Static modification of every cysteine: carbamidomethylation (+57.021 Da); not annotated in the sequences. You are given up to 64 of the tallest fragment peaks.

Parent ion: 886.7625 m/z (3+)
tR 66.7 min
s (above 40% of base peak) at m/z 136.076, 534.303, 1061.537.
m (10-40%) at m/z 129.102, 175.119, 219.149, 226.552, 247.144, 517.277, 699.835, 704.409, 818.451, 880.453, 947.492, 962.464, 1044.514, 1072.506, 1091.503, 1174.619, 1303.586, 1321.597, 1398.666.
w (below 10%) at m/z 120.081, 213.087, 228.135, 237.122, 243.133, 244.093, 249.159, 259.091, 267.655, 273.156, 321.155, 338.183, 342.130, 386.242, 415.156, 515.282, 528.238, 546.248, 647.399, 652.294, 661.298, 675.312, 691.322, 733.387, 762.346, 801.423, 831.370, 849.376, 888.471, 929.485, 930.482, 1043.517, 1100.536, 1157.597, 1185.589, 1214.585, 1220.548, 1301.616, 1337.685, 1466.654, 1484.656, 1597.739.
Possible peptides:
#1 SGKIECSSLEETYINENGIPVYR | 0.99
Elemental formula: C114H180N30O41S
Mass error: +0.5 ppm
Share of listed intensity explained: 76%
Bonds covered: 18 of 22
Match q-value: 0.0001
Protein: Glycosyltransferase (Ferpe_0109, H9U9S8)
Taxon: Fervidobacterium pennivorans
Interpreted peaks: imm(Y) at 136.076, y1 at 175.119, internal IN at 228.135, internal IE at 243.133, internal NE at 244.093, internal EE at 259.091, y4 2+ at 267.655, b3 at 273.156, y2-NH3 at 321.155, y2 at 338.183, b4 at 386.242, internal NENG at 415.156, b5 at 515.282, y4-NH3 at 517.277, y4 at 534.303, b12-H2O 2+ at 652.294, b12 2+ at 661.298, b6 at 675.312, y6 at 704.409, b7 at 762.346, y7-NH3 at 801.423, y7 at 818.451, b8-H2O at 831.370, b8 at 849.376, y8-H2O at 929.485, y8-H2O isotope at 930.482, y8 at 947.492, b9 at 962.464, y9-H2O at 1043.517, y9-NH3 at 1044.514, y9 at 1061.537, y18 2+ at 1072.506, b10 at 1091.503, y10-NH3 at 1157.597, y10 at 1174.619, b11 at 1220.548, b12-H2O at 1303.586, b12 at 1321.597, y11 at 1337.685, b13-H2O at 1466.654, b13 at 1484.656, b14 at 1597.739

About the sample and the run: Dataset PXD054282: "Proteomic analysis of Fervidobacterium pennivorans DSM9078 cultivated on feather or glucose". Sampled organism(s): Fervidobacterium pennivorans DSM 9078. Conditions of this sample: strain: DSM 9078; genome: CP003260. For digestion, trypsin was used. Mass spectrometer used: Orbitrap Exploris 480.